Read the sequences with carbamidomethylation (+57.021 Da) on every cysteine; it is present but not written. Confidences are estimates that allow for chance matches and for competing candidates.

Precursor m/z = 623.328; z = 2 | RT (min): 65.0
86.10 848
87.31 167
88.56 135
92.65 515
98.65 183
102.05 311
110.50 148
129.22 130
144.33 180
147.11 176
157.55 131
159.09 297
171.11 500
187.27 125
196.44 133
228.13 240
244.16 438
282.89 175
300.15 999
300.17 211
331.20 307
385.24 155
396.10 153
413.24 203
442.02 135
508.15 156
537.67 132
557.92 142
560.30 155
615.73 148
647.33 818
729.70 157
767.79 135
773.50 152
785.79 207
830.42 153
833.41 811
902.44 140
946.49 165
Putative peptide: LGELWSTQSPK
Est. probability: 0.99
PTMs: none
Elemental formula: C56H88N14O18
Theoretical neutral mass: 1244.6401 Da
Explained intensity: 61%
Taxon: Sparus aurata
Measured neutral mass: 1244.641 Da
Labelled peaks: 300.15 b3+, 86.10 imm L/I, 647.33 y6+, 833.41 y7+, 171.11 b2+, 244.16 y2+, 102.05 imm E, 331.20 y3+, 159.09 imm W, 300.17 int LW, 413.24 b4+, 147.11 y1+, 946.49 y8+, 560.30 y5+, 385.24 a4+

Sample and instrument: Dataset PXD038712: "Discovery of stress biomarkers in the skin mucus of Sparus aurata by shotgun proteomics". The sample material stems from Sparus aurata. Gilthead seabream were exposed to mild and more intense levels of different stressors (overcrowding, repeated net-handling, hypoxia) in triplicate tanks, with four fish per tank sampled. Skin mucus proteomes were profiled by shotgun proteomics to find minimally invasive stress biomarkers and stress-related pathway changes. Experimental condition: material: skin mucus; treatment: hypoxia. The digestion used trypsin. Spectrometer: Q Exactive.